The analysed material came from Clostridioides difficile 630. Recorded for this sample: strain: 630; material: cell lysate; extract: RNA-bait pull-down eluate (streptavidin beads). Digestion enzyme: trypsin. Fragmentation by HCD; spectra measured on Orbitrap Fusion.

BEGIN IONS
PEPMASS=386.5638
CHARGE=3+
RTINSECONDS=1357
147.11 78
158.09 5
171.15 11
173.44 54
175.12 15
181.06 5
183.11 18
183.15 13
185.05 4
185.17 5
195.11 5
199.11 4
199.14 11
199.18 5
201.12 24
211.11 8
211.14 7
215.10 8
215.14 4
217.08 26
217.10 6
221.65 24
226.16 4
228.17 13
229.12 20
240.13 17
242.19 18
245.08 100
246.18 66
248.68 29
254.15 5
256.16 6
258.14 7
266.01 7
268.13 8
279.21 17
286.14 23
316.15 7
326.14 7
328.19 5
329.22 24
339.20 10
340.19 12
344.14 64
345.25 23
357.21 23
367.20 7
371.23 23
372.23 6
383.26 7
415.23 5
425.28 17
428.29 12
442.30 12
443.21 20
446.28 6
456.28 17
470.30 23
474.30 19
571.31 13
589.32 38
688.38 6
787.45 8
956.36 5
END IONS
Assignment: IKEVVDEVVK, confident, 99%
Modifications: none | Formula: C52H92N12O17 | Calculated mass: 1156.6703 Da | Error: -0.7 ppm | Share of listed intensity explained: 44% | Cleavages seen: 8 of 9 | Protein's organism: Clostridioides difficile | Precursor neutral mass: 1156.670 Da
Assignments: 147.11 y1 +K, 246.18 y2 +V, 345.25 y3 +V, 474.30 y4 +E, 589.32 y5 +D, 688.38 y6 +V, 787.45 y7 +V, 242.19 b2 +IK, 371.23 b3 +E, 470.30 b4 +V, 228.17 y2-H2O, 456.28 y4-H2O, 571.31 y5-H2O, 442.30 a4, 326.14 internal VDE-H2O, 328.19 internal EVV, 339.20 internal KEV-H2O, 344.14 internal VDE, 357.21 internal KEV, 443.21 internal EVVD